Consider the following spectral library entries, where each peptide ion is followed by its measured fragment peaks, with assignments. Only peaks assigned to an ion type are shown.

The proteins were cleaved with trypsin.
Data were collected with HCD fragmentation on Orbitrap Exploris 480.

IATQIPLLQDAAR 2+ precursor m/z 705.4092
m/z 157.134: 50 a2
m/z 175.119: 42 y1
m/z 185.129: 103 b2
m/z 199.181: 29 int(LL-CO)
m/z 211.144: 19 int(IP)
m/z 212.103: 29 int(TQ-H2O)
m/z 214.155: 22 int(QI-CO)
m/z 227.176: 31 int(LL)
m/z 230.114: 161 int(TQ)
m/z 242.150: 22 int(QI)
m/z 268.166: 31 b3-H2O
m/z 283.141: 41 int(ATQ-H2O)
m/z 286.177: 27 b3
m/z 301.151: 50 int(ATQ)
m/z 317.194: 57 y3
m/z 343.198: 35 int(TQI)
m/z 396.224: 89 b4-H2O
m/z 414.235: 96 b4
m/z 442.254: 38 y8^2+
m/z 499.326: 22 a5
m/z 509.309: 21 b5-H2O
m/z 527.319: 27 b5
m/z 560.276: 26 y5
m/z 673.362: 35 y6
m/z 786.448: 25 y7
m/z 866.474: 27 y8-NH3
m/z 883.498: 1000 y8
m/z 996.585: 104 y9
m/z 1124.644: 32 y10
m/z 1225.689: 28 y11
P(correct): 99%

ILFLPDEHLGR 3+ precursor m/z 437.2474
m/z 110.071: 106 immonium H
m/z 120.081: 785 immonium F
m/z 175.119: 152 y1
m/z 185.092: 61 int(PD-CO)
m/z 199.181: 591 a2
m/z 213.087: 103 int(PD)
m/z 227.176: 195 b2
m/z 232.141: 105 y2
m/z 233.165: 617 int(LF-CO)
m/z 241.646: 47 y4^2+
m/z 261.160: 275 int(LF)
m/z 297.162: 74 y5-H2O^2+
m/z 306.166: 68 y5^2+
m/z 345.225: 136 y3
m/z 363.680: 90 y6^2+
m/z 374.241: 51 b3
m/z 403.202: 65 y7-H2O^2+
m/z 412.207: 983 y7^2+
m/z 468.748: 104 y8^2+
m/z 479.189: 57 int(PDEH)
m/z 482.284: 187 y4
m/z 592.272: 52 int(PDEHL)
m/z 611.326: 354 y5
m/z 726.352: 331 y6
m/z 823.405: 1000 y7
m/z 936.487: 71 y8
P(correct): 99%

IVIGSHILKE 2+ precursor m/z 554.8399
m/z 110.071: 34 immonium H
m/z 148.060: 62 y1
m/z 185.165: 1000 a2
m/z 213.160: 445 b2
m/z 242.187: 32 int(LK)
m/z 251.150: 40 int(HI)
m/z 276.156: 130 y2
m/z 282.120: 105 int(GSH)
m/z 338.182: 34 int(SHI)
m/z 364.234: 22 int(HIL)
m/z 389.239: 37 y3
m/z 392.221: 52 y7^2+
m/z 395.204: 295 int(IGSH)
m/z 448.763: 123 y8^2+
m/z 498.297: 37 y9^2+
m/z 502.326: 45 y4
m/z 579.361: 57 a6
m/z 589.344: 25 b6-H2O
m/z 607.356: 121 b6
m/z 621.372: 271 y5-H2O
m/z 639.383: 60 y5
m/z 692.444: 30 a7
m/z 720.441: 84 b7
m/z 726.415: 48 y6
m/z 783.435: 305 y7
m/z 833.525: 28 b8
m/z 878.510: 36 y8-H2O
m/z 896.519: 563 y8
m/z 995.589: 118 y9
P(correct): 99%

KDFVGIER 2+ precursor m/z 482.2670
m/z 112.087: 147 immonium R-NH3
m/z 120.081: 542 immonium F
m/z 158.092: 146 y1-NH3
m/z 175.119: 979 y1
m/z 226.119: 170 b2-H2O
m/z 474.266: 405 y4
m/z 573.336: 258 y5
m/z 720.404: 575 y6
m/z 835.430: 1000 y7
P(correct): 99%

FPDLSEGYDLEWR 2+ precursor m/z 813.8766
m/z 120.081: 854 immonium F
m/z 136.076: 549 immonium Y
m/z 175.119: 301 y1
m/z 185.092: 179 int(PD-CO)
m/z 201.123: 346 int(LS)
m/z 213.087: 845 int(PD)
m/z 217.134: 272 a2
m/z 229.119: 140 int(DL)
m/z 245.129: 133 b2
m/z 326.171: 348 int(PDL)
m/z 360.155: 539 b3
m/z 361.198: 402 y2
m/z 603.325: 360 y4
m/z 718.351: 182 y5
m/z 740.340: 130 y12^2+
m/z 740.842: 138 y12^2+ M+1
m/z 881.414: 146 y6
m/z 938.436: 678 y7
m/z 1067.479: 432 y8
m/z 1154.511: 1000 y9
m/z 1267.594: 357 y10
m/z 1382.622: 493 y11
P(correct): 99%

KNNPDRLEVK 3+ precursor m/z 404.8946
m/z 129.102: 1000 y1-H2O
m/z 130.086: 457 y1-NH3
m/z 147.113: 573 y1
m/z 226.119: 106 b2-NH3
m/z 229.093: 103 int(NN)
m/z 246.182: 362 y2
m/z 322.709: 67 y5^2+
m/z 340.163: 66 b3-NH3
m/z 354.676: 88 b6-NH3^2+
m/z 399.218: 242 parent-NH3^3+
m/z 428.748: 283 y7^2+
m/z 475.739: 171 b8-NH3^2+
m/z 477.255: 58 y8-NH3^2+
m/z 484.252: 158 b8^2+
m/z 485.770: 133 y8^2+
m/z 525.273: 55 b9-NH3^2+
m/z 534.279: 154 y9-NH3^2+
m/z 542.791: 300 y9^2+
m/z 611.314: 197 int(PDRLE)
m/z 708.337: 64 b6-NH3
m/z 710.382: 99 int(PDRLEV)
m/z 856.489: 382 y7
m/z 967.496: 100 b8
P(correct): 99%